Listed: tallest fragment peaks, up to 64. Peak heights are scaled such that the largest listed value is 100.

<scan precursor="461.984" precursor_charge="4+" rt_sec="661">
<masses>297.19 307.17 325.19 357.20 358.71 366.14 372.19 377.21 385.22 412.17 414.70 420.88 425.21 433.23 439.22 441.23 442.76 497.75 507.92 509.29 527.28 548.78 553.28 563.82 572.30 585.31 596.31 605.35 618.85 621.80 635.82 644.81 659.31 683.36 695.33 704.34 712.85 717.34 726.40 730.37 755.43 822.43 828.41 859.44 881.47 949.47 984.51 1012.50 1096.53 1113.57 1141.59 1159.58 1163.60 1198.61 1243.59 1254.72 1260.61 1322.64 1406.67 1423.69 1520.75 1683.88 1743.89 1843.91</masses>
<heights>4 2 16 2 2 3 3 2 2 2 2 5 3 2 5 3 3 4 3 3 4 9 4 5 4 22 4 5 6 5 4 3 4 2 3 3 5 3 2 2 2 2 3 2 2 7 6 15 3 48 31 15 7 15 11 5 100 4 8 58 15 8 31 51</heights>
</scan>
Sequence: RPAPYFERSSSKRYT
Probability correct: 0.99
Next best: n/a
Modifications: none
Chemical formula: C82H125N25O24
Intensity explained: 52%
Bonds covered: 8 of 14
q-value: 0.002
Neutral mass: 1843.907 Da
Marked peaks: 439.22 y3 +RYT, 828.41 y7, 414.70 y7(2+), 984.51 y8 +R, 1113.57 y9 +E, 1260.61 y10 +F, 420.88 y10(3+), 1423.69 y11 +Y, 1520.75 y12 +P, 325.19 b3 +RPA, 585.31 b5 +PY, 596.31 b10(2+), 1406.67 b12 +SK, 1096.53 y9-NH3, 1243.59 y10-NH3, 621.80 y10-H2O(2+), 307.17 b3-H2O, 695.33 b12-NH3(2+), 297.19 a3

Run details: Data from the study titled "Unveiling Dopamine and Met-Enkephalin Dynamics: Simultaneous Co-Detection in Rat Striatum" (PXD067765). The sample derives from Rattus norvegicus. Fast-scan cyclic voltammetry at carbon microelectrodes was used to co-detect dopamine and met-enkephalin release in rat striatal slices under electrical stimulation of varying parameters. Peptides released from slices were captured on C18 microbeads and analysed by mass spectrometry to validate the enkephalin signals. Recorded for this sample: material: striatal slice releasate; extract: C18 microbead capture. Proteolytic digestion was not part of the sample preparation. Instrument | timsTOF Pro 2.